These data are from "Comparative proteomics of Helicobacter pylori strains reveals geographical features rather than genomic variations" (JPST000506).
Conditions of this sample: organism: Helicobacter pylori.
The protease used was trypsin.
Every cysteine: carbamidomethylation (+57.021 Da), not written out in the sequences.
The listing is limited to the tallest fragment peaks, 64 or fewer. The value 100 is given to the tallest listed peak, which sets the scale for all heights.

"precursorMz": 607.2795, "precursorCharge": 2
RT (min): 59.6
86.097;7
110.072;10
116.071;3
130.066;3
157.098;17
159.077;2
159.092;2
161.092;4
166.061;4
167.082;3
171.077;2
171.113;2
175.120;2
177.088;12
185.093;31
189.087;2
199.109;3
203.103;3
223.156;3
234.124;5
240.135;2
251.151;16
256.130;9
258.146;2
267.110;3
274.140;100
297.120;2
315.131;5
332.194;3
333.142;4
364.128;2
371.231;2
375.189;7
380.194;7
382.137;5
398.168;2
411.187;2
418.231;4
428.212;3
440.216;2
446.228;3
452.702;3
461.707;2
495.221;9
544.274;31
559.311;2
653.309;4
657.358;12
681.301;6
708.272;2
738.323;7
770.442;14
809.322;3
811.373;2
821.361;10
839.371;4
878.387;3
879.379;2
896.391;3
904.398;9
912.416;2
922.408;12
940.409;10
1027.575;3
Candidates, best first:
1. IHEDWGTTPSA: 99%
Modified residues: none
Elemental formula: C53H76N14O19
Matched intensity: 65%
Cleavages seen: 8 of 10
Protein: Urease subunit beta (ureB, P69996)
Residues: 220-230
Species: Helicobacter pylori
Observed mass: 1212.544 Da
Specificity: one end was not made by the enzyme
Fragment assignments:
177.088  y2
274.140  y3
375.189  y4
251.151  b2
380.194  b3
495.221  b4
681.301  b5
738.323  b6
839.371  b7
159.077  y2-H2O
256.130  y3-H2O
821.361  b7-H2O
411.187  b7-H2O 2+
922.408  b8-H2O
461.707  b8-H2O 2+
223.156  a2
653.309  a5
811.373  a7
157.098  PS-CO internal
167.082  PS-H2O internal
171.113  TP-CO internal
185.093  PS internal
199.109  TP internal
203.103  TT internal
267.110  HE internal
364.128  HED-H2O internal
382.137  HED internal
86.097  Imm-L/I
110.072  Imm-H
159.092  Imm-W